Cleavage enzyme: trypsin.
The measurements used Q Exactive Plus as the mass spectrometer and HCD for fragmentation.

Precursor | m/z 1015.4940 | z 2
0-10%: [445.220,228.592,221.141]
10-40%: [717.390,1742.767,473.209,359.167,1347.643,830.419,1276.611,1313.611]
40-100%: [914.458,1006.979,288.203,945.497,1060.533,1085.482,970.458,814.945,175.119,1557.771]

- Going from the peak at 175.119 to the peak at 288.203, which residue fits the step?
  For a gap of 113.084, the match is leucine or isoleucine (L/I), with residue mass 113.084.

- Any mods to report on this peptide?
  None to report.

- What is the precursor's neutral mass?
  It is 2028.973 Da, since (m/z − 1.00728) × 2 gives that value.

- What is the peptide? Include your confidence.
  {"SDRNPIATDDVESVNEIR": "99%"}

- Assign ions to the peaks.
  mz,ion
175.119,y1
288.203,y2
359.167,b3
473.209,b4
717.390,y6
914.458,y16²⁺
945.497,y8
970.458,b9
1006.979,precursor-NH3²⁺
1060.533,y9
1085.482,b10
1276.611,y11
1313.611,b12
1347.643,y12
1557.771,y14
1742.767,b16

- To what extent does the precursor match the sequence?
  Expected m/z 1015.4929; deviation +1.1 ppm.